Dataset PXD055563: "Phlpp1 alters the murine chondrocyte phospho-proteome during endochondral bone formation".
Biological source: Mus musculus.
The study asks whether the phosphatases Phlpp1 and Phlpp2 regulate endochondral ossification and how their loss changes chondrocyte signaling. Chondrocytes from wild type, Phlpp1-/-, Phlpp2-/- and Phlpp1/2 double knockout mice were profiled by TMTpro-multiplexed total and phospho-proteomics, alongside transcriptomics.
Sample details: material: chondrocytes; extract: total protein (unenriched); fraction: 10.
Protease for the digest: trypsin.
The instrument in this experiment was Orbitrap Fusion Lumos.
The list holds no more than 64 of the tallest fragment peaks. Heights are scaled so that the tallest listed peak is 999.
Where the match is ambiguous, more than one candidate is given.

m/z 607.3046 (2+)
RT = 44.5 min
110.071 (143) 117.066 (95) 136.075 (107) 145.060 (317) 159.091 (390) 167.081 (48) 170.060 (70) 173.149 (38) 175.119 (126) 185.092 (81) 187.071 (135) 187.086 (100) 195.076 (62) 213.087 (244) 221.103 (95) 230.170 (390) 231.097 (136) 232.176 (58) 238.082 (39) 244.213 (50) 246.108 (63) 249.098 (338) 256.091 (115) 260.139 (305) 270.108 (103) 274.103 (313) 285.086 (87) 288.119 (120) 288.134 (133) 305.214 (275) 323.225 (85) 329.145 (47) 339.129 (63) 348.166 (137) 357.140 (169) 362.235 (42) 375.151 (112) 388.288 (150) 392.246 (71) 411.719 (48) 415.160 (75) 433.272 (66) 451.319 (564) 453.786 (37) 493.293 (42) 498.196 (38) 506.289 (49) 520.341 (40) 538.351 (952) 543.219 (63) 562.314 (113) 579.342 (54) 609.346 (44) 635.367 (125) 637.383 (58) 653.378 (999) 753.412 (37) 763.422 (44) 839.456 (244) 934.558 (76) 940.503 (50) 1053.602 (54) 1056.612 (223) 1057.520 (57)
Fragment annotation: 117.066 [a2], 145.060 [b2], 159.091 [imm. W], 187.071 [internal-GE], 213.087 [internal-ET-H2O], 231.097 [internal-ET], 246.108 [a3], 256.091 [b3-H2O], 260.139 [internal-TW-CO], 270.108 [internal-GET-H2O], 274.103 [b3], 288.119 [internal-GET], 288.134 [internal-TW], 305.214 [tag ion], 357.140 [b4-H2O], 375.151 [b4], 411.719 [y4-NH3++], 451.319 [y1], 520.341 [y2-H2O], 538.351 [y2], 543.219 [b5-H2O], 635.367 [y3-H2O], 653.378 [y3], 839.456 [y4], 940.503 [y5]
Putative peptide: SGETWDSK[+304.2071]
Conf.: 99%
Molecular formula: C46[13C]7H81N11[15N]2O19; Calculated monoisotopic mass: 1212.5947 Da; Precursor error: -0.1 ppm; Backbone bonds with an ion: 6 of 7; Source protein: Dipeptidyl peptidase 3 (Dpp3, Q99KK7); Protein positions: 491-498; Taxon: Mus musculus; Order not fixed by the main ion series: S1-G2